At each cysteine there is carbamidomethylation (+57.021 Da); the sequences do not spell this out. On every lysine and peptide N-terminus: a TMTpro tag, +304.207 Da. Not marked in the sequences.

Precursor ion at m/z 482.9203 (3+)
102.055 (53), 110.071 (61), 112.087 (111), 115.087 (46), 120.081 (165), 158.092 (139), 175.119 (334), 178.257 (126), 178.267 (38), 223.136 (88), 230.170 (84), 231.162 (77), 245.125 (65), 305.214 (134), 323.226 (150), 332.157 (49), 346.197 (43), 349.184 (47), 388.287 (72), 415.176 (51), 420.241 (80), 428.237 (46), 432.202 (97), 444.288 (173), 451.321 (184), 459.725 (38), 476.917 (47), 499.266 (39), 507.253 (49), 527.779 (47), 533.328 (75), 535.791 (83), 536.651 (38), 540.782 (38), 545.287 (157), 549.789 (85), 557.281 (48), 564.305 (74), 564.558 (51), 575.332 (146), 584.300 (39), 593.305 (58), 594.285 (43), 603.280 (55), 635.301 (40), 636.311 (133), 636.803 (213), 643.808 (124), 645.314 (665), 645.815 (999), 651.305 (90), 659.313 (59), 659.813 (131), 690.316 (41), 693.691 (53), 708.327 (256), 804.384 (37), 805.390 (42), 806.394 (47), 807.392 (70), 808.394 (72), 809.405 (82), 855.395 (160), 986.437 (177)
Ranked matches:
- RMFGGSGTSSR [very high]
Modified residues: only the fixed ones
Matched intensity: 33%
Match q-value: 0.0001
From protein: Vimentin (Vim, P20152)
Location: 13-23
Neutral mass: 1445.739 Da
Annotation:
m/z 175.119: y1
m/z 349.184: y3
m/z 507.253: y5
m/z 594.285: y6
m/z 651.305: y7
m/z 708.327: y8
m/z 855.395: y9
m/z 986.437: y10
m/z 231.162: b1++
m/z 499.266: b7++
m/z 549.789: b8++
m/z 593.305: b9++
m/z 158.092: y1-NH3
m/z 245.125: y2-NH3
m/z 332.157: y3-NH3
m/z 690.316: y8-H2O
m/z 575.332: b2-NH3
m/z 540.782: b8-H2O++
m/z 584.300: b9-H2O++
m/z 476.917: p-H2O+++
m/z 112.087: imm. R-NH3
m/z 120.081: imm. F
m/z 305.214: whole tag

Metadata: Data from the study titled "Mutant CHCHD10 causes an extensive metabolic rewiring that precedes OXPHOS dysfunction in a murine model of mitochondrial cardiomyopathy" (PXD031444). Source organism: Mus musculus. Conditions of this sample: material: heart. The proteins were cleaved with trypsin. For these measurements the instrument was Orbitrap Fusion Lumos and fragmentation was done by HCD.